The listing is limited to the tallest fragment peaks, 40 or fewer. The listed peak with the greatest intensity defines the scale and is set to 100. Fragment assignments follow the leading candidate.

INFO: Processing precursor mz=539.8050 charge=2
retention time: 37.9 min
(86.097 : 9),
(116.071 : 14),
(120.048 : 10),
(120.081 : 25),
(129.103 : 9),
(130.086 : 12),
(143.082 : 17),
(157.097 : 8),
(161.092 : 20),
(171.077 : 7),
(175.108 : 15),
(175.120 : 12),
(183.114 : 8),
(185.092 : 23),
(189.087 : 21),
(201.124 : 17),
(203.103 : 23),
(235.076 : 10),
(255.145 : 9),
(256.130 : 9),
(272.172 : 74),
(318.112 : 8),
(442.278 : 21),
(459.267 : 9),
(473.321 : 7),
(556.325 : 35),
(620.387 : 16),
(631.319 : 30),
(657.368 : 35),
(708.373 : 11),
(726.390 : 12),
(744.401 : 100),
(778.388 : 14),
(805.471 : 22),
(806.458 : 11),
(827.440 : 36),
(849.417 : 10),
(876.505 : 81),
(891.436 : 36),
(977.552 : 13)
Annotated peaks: Imm-L/I (86.097); Imm-F (120.081); y1-H2O (129.103); y1-NH3 (130.086); a2 (175.108); b2-H2O (185.092); b2 (203.103); b3-H2O (256.130); y4 (473.321); y5 (620.387); y7 (805.471); y8 (876.505); y9 (977.552)
Interpretation: TTAGQFLRGK, probability 0.99
Mods: none
Molecular formula: C47H79N15O14
Calculated monoisotopic mass: 1077.5931 Da
Error: +2.2 ppm
Intensity explained: 31%
Cleavages seen: 5 of 9
Protein match: Protein O-mannosyl-transferase TMTC3 (TMTC3, Q6ZXV5)
Location: 216-225
Observed mass: 1077.595 Da
Residues whose order the peaks leave open: G4-Q5, L7-K10

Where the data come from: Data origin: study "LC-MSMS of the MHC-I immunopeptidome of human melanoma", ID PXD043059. The sample material stems from Homo sapiens. Recorded for this sample: extract: MHC class I immunoprecipitated peptides. The samples were not digested with a protease. These spectra were measured on orbitrap.